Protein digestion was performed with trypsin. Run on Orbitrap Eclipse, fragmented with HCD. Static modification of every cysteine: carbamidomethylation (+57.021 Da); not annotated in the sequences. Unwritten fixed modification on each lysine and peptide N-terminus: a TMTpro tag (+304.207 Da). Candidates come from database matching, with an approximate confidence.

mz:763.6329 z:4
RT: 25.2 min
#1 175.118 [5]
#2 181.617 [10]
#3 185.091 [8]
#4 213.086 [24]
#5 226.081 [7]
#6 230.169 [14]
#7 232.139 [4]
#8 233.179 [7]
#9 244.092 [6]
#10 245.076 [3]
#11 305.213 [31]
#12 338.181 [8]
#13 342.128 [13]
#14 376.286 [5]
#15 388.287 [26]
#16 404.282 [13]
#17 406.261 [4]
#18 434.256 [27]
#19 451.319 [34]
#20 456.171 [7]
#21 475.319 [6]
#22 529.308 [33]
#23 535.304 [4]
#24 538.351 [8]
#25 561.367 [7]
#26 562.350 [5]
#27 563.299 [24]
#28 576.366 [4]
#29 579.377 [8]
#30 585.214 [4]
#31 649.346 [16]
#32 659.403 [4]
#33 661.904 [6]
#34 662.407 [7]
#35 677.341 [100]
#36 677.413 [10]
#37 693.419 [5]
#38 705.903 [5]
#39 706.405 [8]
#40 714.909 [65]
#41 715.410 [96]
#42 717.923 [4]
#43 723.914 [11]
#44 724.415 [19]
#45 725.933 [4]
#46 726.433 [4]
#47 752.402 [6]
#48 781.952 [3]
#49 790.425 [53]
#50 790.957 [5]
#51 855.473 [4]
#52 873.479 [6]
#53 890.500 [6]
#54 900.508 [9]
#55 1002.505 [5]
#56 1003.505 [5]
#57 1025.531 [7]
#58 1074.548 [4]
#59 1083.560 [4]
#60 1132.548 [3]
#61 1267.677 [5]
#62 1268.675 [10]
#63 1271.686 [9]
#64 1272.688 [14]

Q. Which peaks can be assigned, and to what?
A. 677.34 (b3), 790.43 (b4), 451.32 (y1), 305.21 (cleaved tag), 434.26 (b1), 563.30 (b2), 649.35 (a3), 342.13 (PDE internal), 579.38 (y2), 662.41 (y6-98^2 iso1), 456.17 (PDEN internal), 561.37 (y2-18), 890.50 (y5-98), 661.90 (y6-98^2), 1003.51 (b6 iso1), 1002.51 (b6), 562.35 (y2-17), 693.42 (y3), 585.21 (PDENE internal), 535.30 (a2), 726.43 (y7-98^2 iso1), 725.93 (y7-98^2), 406.26 (a1)

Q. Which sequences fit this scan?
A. EENLPDENEEQKQS[+79.9663]NQK
ID confidence: very high

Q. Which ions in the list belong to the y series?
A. y1, y2 and y3.

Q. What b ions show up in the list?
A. b1, b2, b3, b4 and b6.